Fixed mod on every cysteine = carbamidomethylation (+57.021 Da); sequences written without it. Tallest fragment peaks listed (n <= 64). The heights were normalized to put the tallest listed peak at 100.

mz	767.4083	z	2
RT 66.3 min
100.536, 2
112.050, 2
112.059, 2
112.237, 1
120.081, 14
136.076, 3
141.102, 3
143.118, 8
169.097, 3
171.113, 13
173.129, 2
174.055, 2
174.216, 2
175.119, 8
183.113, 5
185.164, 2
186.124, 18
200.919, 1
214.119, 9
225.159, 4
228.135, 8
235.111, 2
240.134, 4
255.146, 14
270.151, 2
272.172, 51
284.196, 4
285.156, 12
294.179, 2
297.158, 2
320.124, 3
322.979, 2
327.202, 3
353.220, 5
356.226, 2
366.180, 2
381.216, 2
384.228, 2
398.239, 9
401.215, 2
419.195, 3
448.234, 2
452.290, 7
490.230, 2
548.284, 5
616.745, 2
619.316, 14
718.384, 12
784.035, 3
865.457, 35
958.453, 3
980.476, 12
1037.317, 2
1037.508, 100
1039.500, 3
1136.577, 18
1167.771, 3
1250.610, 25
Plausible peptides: {"LGINVGDFVAFEPR": "99%"}
Modified residues: none
Molecular formula: C71H108N18O20
Precursor mass error: +2.2 ppm
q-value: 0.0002
Order not shown by the fragments: L1-G2
Explained peaks:
100.536, 2 (?)
112.050, 2 (?)
112.059, 2 (?)
112.237, 1 (?)
120.081, 14 (immonium F)
136.076, 3 (?)
141.102, 3 (?)
143.118, 8 (a2)
169.097, 3 (?)
171.113, 13 (b2)
173.129, 2 (?)
174.055, 2 (?)
174.216, 2 (?)
175.119, 8 (y1)
183.113, 5 (?)
185.164, 2 (?)
186.124, 18 (internal NV-CO)
200.919, 1 (?)
214.119, 9 (internal NV)
225.159, 4 (?)
228.135, 8 (internal IN)
235.111, 2 (?)
240.134, 4 (?)
255.146, 14 (y2-NH3)
270.151, 2 (?)
272.172, 51 (y2)
284.196, 4 (b3)
285.156, 12 (internal GIN)
294.179, 2 (?)
297.158, 2 (?)
320.124, 3 (internal GDF)
322.979, 2 (?)
327.202, 3 (internal INV)
353.220, 5 (?)
356.226, 2 (?)
366.180, 2 (?)
381.216, 2 (b4-NH3)
384.228, 2 (?)
398.239, 9 (b4)
401.215, 2 (y3)
419.195, 3 (internal VGDF)
448.234, 2 (?)
452.290, 7 (?)
490.230, 2 (?)
548.284, 5 (y4)
616.745, 2 (?)
619.316, 14 (y5)
718.384, 12 (y6)
784.035, 3 (?)
865.457, 35 (y7)
958.453, 3 (?)
980.476, 12 (y8)
1037.317, 2 (?)
1037.508, 100 (y9)
1039.500, 3 (?)
1136.577, 18 (y10)
1167.771, 3 (?)
1250.610, 25 (y11)

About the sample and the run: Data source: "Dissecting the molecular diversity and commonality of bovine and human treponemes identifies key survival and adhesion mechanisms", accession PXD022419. Sample conditions: organism: Treponema pedis; material: cell pellet. The peptides come from proteins digested with trypsin. Acquisition instrument: Q Exactive.